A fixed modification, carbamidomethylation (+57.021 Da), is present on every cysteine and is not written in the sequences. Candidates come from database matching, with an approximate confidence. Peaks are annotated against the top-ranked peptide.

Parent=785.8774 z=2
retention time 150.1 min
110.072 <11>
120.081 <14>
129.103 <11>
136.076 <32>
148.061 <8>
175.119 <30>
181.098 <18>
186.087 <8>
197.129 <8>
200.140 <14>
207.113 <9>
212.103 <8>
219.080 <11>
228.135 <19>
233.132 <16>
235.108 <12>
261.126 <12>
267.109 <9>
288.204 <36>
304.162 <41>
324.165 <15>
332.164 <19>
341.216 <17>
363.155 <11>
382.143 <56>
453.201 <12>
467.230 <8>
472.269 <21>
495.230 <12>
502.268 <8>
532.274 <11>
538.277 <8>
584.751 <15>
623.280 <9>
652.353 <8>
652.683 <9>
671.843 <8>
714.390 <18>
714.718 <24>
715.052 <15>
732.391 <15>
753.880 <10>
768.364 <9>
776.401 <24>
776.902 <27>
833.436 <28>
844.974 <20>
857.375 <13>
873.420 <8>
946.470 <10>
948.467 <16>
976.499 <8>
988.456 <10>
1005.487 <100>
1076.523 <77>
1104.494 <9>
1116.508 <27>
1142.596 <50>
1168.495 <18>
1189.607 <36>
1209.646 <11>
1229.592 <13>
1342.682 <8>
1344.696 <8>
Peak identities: 175.119 is y1 +R; 304.162 is y2 +E; 532.274 is y4 +LD; 732.391 is y6 +SI; 833.436 is y7 +T; 948.467 is y8 +D; 1005.487 is y9 +G; 1076.523 is y10 +A; 1189.607 is y11 +L; 235.108 is b2 +YA; 382.143 is b3 +M[Oxidation]; 495.230 is b4 +L; 988.456 is y9-NH3; 502.268 is b5-CH4SO; 207.113 is a2; 467.230 is a4; 753.880 is parent-CH4SO(2+); 219.080 is AM[Oxidation] internal; 233.132 is M[Oxidation]L-CO internal; 261.126 is M[Oxidation]L internal; 332.164 is AM[Oxidation]L internal; 136.076 is Y immonium
Proposed sequence: YAM[Oxidation]LAGDTSILDER (firm)
Modifications: oxidation on M3
Elemental formula: C66H107N17O25S
Precursor error: +3.7 ppm
Matched intensity: 48%
Cleavages seen: 10 of 13
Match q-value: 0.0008
Measured neutral mass: 1569.740 Da
Order not shown by the fragments: Y1-A2, S9-I10, L11-D12

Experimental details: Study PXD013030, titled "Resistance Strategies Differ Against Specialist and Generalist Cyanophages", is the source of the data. The sample: organism: Synechococcus; treatment: cyanophage infection. The enzyme used for digestion was trypsin. The peptide ions were fragmented by HCD; the mass spectrometer was Q Exactive.